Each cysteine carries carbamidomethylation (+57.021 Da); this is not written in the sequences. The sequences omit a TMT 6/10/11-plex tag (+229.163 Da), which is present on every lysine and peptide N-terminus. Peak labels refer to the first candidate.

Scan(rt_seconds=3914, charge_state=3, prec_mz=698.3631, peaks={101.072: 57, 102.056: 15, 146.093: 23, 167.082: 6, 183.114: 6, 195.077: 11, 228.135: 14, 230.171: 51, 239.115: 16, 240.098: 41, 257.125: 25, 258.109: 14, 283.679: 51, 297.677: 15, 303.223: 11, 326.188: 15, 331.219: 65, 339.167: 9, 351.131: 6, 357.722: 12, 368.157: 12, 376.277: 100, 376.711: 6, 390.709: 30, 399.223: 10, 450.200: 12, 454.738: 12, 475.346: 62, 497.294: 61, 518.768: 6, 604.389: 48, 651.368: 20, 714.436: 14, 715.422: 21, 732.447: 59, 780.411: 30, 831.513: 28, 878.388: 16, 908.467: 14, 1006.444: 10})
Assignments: [(376.277, "y1 +K"), (475.346, "y2 +V"), (604.389, "y3 +E"), (732.447, "y4 +Q"), (831.513, "y5 +V"), (331.219, "b1 +T"), (878.388, "b6"), (1006.444, "b7 +Q"), (714.436, "y4-H2O"), (715.422, "y4-NH3"), (357.722, "y4-H2O^2"), (497.294, "b3-H3PO4"), (651.368, "b5-H3PO4"), (780.411, "b6-H3PO4"), (908.467, "b7-H3PO4"), (303.223, "a1"), (228.135, "QV internal"), (240.098, "EQ-H2O internal"), (257.125, "QQ internal"), (258.109, "EQ internal"), (101.072, "imm Q"), (102.056, "imm E"), (230.171, "whole tag")]
Suggested sequence: TPS[Phospho]PGEQQQVQEVK
Conf.: 0.98
Modified residues: phosphorylation on S3
Intensity explained: 76%
Bonds covered: 8 of 13
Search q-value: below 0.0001
Protein match: Small membrane A-kinase anchor protein (Q9CPS8)
Location: 38-51
Protein's organism: Mus musculus
Measured neutral mass: 2092.067 Da
Order taken from the database: P2-E6

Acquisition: The specimen is from Mus musculus. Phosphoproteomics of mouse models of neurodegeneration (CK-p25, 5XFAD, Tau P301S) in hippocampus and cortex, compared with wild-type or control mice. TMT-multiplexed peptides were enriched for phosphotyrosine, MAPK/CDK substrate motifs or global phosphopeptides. The sample: method: TMT labelled, phosphopeptide enrichment, LC-MS/MS. Proteolytic enzyme: trypsin. Frag. method: HCD.